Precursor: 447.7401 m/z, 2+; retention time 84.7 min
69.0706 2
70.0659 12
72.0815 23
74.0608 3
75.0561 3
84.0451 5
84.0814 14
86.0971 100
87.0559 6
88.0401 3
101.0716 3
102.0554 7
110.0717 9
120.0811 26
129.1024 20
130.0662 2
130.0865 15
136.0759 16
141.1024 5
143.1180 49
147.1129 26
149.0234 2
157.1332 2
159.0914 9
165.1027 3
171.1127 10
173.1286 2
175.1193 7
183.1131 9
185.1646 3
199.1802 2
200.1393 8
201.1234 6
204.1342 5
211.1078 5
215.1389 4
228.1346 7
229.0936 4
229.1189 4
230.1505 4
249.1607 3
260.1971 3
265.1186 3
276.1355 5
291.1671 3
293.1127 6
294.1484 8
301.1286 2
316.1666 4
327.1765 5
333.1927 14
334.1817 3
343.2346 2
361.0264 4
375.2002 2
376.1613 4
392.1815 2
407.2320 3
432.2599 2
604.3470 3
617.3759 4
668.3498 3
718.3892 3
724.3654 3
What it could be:
1) GIEYVWK [90%]
Elemental formula: C44H63N9O11
Explained intensity: 61%
Cleavages seen: 4 of 6
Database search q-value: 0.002
Species: Caenorhabditis elegans
Neutral mass: 893.466 Da
Order not shown by the fragments: G1-I2, E3-Y4
Peak annotations:
  147.11 y1
  333.19 y2
  432.26 y3
  724.37 y5
  171.11 b2
  129.10 y1-H2O
  130.09 y1-NH3
  316.17 y2-NH3
  143.12 a2
  265.12 int. EY-CO
  293.11 int. EY
  392.18 int. EYV
  72.08 immonium V
  84.05 immonium E-H2O
  84.08 immonium K-NH3
  86.10 immonium L/I
  102.06 immonium E
  136.08 immonium Y
  159.09 immonium W

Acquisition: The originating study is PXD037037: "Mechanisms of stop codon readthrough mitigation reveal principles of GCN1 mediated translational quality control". The study's record names Caenorhabditis elegans and Homo sapiens. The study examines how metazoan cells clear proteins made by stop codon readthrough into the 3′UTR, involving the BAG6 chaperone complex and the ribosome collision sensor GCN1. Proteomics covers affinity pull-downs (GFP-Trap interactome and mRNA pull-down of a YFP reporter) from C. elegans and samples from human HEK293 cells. Proteolytic enzyme: trypsin. The mass spectrometer used was Q Exactive HF, with HCD as the fragmentation method.